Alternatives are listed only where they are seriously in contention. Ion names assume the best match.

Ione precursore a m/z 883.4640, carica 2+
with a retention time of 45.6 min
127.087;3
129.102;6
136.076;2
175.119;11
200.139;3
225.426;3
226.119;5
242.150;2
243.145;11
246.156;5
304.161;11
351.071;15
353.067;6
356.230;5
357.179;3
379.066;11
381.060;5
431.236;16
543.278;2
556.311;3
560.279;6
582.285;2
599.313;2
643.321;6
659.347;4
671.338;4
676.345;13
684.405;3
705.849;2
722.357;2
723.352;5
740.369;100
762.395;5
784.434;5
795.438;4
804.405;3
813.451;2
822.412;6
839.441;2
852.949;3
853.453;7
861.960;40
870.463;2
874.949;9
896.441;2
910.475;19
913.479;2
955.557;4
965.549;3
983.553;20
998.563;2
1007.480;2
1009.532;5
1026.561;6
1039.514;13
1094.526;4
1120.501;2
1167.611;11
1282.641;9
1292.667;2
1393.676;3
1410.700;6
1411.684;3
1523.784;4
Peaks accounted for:
y1 +R: 175.119
y3 +QQ: 431.236
y5 +PD: 643.321
y6 +P: 740.369
y7 +I: 853.453
y8 +G: 910.475
y9 +E: 1039.514
y10 +K: 1167.611
y11 +D: 1282.641
y12 +Q: 1410.700
y12 2+: 705.849
y13 +I: 1523.784
y13 2+: 762.395
b2 +AK[Carbamyl]: 243.145
b3 +I: 356.230
b5 +QD: 599.313
b8 +KEG: 913.479
b9 +I: 1026.561
y6-H2O: 722.357
y12-NH3: 1393.676
b2-NH3: 226.119
b5-NH3: 582.285
b8-NH3: 896.441
b9-NH3: 1009.532
b12-H2O 2+: 659.347
a9: 998.563
precursor-NH3 2+: 874.949
int(IQ): 242.150
int(IQD): 357.179
Suggested sequence: AK[Carbamyl]IQDKEGIPPDQQR 0.55; or [Carbamyl]-AKIQDKEGIPPDQQR 0.35
Positional isomers that this scan does not fully resolve.

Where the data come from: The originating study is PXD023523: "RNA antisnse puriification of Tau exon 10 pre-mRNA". Sample from Homo sapiens. Recorded for this sample: strain: SH-SY5Y; material: cells; genotype: stably expressing Tau minigene; treatment: Tau minigene pre-mRNA probe pull-down; extract: RNA antisense purification after UV crosslinking. Digestion was done with trypsin. These are HCD spectra acquired on Q Exactive HF.